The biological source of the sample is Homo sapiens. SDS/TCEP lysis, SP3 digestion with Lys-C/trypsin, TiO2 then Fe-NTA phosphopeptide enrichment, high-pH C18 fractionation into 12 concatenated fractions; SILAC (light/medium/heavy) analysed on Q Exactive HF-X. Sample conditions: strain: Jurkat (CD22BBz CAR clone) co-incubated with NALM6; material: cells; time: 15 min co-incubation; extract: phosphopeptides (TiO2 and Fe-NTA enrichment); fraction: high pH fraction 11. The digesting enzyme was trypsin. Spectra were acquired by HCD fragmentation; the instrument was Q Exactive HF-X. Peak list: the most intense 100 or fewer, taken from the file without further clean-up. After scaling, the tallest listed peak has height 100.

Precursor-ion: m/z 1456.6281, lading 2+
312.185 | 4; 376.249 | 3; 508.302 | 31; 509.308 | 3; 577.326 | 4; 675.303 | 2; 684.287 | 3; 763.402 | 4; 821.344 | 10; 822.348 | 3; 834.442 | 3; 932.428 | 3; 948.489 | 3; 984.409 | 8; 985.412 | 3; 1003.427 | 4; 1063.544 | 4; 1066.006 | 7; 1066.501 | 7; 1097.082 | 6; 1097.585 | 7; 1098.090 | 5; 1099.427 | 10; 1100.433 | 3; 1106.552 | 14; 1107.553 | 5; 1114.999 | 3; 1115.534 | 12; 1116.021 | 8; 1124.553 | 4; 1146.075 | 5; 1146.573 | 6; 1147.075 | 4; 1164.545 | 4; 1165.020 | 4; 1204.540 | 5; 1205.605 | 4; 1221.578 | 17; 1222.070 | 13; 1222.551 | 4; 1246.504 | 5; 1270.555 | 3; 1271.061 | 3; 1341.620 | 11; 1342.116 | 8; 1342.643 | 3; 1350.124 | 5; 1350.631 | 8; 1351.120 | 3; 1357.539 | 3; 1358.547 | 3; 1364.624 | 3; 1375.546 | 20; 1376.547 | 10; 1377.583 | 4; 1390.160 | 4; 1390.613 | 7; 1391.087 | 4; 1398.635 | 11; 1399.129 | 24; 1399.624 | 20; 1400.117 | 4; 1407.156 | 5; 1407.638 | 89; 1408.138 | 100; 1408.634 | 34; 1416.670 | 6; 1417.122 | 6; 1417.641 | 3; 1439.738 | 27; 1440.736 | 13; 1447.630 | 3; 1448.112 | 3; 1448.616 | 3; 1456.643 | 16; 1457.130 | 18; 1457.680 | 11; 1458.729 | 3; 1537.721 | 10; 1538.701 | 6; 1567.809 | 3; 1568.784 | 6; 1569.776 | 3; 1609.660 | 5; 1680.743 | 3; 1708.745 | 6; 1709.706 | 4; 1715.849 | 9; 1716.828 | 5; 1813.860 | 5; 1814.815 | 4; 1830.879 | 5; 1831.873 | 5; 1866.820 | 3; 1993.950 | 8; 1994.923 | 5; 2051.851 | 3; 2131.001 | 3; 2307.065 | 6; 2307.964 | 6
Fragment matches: [(312.19, "y2 +MR[Label:13C(6)]"), (508.30, "y4 +PV"), (675.30, "y5 +S[Phospho]"), (932.43, "y7 +AW"), (1204.54, "y10 +SAN"), (1537.72, "y13 +PHV"), (1813.86, "y15 +FE"), (1115.00, "y18 2+ +HYD"), (1164.55, "y19 2+ +V"), (1270.56, "y21 2+ +PD"), (1399.13, "y23 2+ +QE"), (684.29, "b6"), (821.34, "b7 +H"), (984.41, "b8 +Y"), (1099.43, "b9 +D"), (1246.50, "b10 +F"), (1375.55, "b11 +E"), (1609.66, "b13 +PH"), (1708.75, "b14 +V"), (1866.82, "b16 +SA"), (2051.85, "b18 +NA"), (577.33, "y5-H3PO4"), (763.40, "y6-H3PO4"), (834.44, "y7-H3PO4"), (948.49, "y8-H3PO4"), (1106.55, "y10-H3PO4"), (1205.61, "y11-H3PO4"), (1439.74, "y13-H3PO4"), (1568.78, "y14-H3PO4"), (1715.85, "y15-H3PO4"), (1830.88, "y16-H3PO4"), (1993.95, "y17-H3PO4"), (2131.00, "y18-H3PO4"), (1066.01, "y18-H3PO4 2+"), (1115.53, "y19-H3PO4 2+"), (1221.58, "y21-H3PO4 2+"), (1350.12, "y23-H3PO4 2+"), (1390.61, "y23-NH3 2+"), (1357.54, "b11-H2O"), (1680.74, "a14"), (1407.64, "p-H3PO4 2+"), (1447.63, "p-H2O 2+"), (1448.11, "p-NH3 2+"), (509.31, "y4 iso1"), (822.35, "b7 iso1"), (985.41, "b8 iso1"), (1066.50, "y18-H3PO4 2+ iso1"), (1100.43, "b9 iso1"), (1107.55, "y10-H3PO4 iso1"), (1222.07, "y21-H3PO4 2+ iso1"), (1271.06, "y21 2+ iso1"), (1350.63, "y23-H3PO4 2+ iso1"), (1358.55, "b11-H2O iso1"), (1376.55, "b11 iso1"), (1399.62, "y23 2+ iso1"), (1400.12, "y23 2+ iso2"), (1408.14, "p-H3PO4 2+ iso1"), (1408.63, "p-H3PO4 2+ iso2"), (1440.74, "y13-H3PO4 iso1"), (1448.62, "p-NH3 2+ iso1"), (1569.78, "y14-H3PO4 iso1"), (1831.87, "y16-H3PO4 iso1")]
Possible peptides:
#1 DQEPDVHYDFEPHVSANAWS[Phospho]PVMR[Label:13C(6)] (confidence 99%)
Molecular formula: C119[13C]6H177N34O43PS
Precursor error: +1.7 ppm
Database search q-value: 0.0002
Source protein: Rho GTPase-activating protein 45 (ARHGAP45, Q92619)
Precursor neutral mass: 2911.242 Da